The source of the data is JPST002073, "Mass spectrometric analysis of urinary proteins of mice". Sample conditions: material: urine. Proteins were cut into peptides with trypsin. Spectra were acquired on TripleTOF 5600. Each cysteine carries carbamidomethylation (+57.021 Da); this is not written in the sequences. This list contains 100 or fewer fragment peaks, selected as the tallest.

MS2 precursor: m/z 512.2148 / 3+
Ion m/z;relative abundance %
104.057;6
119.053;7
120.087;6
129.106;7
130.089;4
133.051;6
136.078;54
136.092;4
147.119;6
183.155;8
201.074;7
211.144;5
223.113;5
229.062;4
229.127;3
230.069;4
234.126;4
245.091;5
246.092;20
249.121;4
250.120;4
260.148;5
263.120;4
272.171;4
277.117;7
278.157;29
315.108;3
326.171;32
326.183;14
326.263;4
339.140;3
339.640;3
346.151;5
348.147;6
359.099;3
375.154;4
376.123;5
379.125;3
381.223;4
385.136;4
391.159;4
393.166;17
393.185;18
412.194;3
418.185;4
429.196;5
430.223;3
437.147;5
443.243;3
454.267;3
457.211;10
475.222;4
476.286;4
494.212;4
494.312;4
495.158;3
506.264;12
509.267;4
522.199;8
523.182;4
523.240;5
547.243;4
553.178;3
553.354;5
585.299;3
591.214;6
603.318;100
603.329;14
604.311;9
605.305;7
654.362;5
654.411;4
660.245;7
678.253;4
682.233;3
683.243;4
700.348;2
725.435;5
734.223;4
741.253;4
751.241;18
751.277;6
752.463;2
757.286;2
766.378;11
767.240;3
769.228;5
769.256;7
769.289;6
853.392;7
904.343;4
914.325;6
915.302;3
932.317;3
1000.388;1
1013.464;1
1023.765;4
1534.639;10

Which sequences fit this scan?
MNFECSYPLDMK
Assignment confidence: 99%
Not ruled out: nothing close

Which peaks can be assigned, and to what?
[(130.089, "y1-NH3"), (136.078, "imm(Y)"), (211.144, "internal-PL"), (229.062, "b2-NH3"), (246.092, "b2"), (277.117, "internal-FE"), (278.157, "y2"), (326.171, "internal-PLD"), (375.154, "b3-H2O"), (391.159, "internal-NFE"), (393.166, "b3"), (393.185, "y3"), (437.147, "internal-FEC"), (457.211, "internal-PLDM"), (506.264, "y4"), (522.199, "b4"), (585.299, "y5-H2O"), (603.318, "y5"), (682.233, "b5"), (751.241, "b6-H2O"), (766.378, "y6"), (769.256, "b6"), (914.325, "b7-H2O"), (915.302, "b7-NH3"), (932.317, "b7"), (1534.639, "precursor")]